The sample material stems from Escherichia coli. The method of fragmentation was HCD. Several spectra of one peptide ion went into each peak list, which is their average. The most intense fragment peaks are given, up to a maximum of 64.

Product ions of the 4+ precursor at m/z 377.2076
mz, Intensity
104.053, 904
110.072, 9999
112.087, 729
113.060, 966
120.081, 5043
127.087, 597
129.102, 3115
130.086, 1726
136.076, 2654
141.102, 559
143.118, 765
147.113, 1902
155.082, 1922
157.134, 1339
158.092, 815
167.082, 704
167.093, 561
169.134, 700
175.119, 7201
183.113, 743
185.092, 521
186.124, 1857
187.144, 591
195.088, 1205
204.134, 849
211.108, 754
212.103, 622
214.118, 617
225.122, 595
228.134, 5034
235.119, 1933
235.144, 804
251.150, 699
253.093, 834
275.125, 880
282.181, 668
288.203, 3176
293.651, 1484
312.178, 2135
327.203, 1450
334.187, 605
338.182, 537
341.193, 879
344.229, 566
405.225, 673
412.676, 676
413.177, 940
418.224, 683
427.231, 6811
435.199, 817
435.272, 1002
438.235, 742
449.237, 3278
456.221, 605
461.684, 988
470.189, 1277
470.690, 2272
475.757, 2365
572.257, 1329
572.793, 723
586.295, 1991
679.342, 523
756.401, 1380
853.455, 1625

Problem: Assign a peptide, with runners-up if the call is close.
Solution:
1. LNVQTPPGLHHHR	99%

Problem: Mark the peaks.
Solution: 110.07: imm(H), 175.12: y1, 427.23: y7++, 228.13: b2, 449.24: y3, 475.76: y8++, 312.18: y2, 586.30: y4, 155.08: internal PG, 186.12: internal NV-CO, 853.46: y7, 293.65: y4++, 327.20: b3, 756.40: y6, 275.13: internal HH, 158.09: y1-NH3, 211.11: b2-NH3, 438.24: b4-NH3, 112.09: imm(R-NH3), 251.15: internal LH, 405.23: internal PGLH, 214.12: internal NV, 127.09: internal PG-CO, 225.12: y3++, 679.34: internal PGLHHH

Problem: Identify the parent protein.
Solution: Exodeoxyribonuclease 10 (exoX, P0AEK0), residues 123 to 135.

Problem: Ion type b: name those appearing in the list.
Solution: b2 and b3.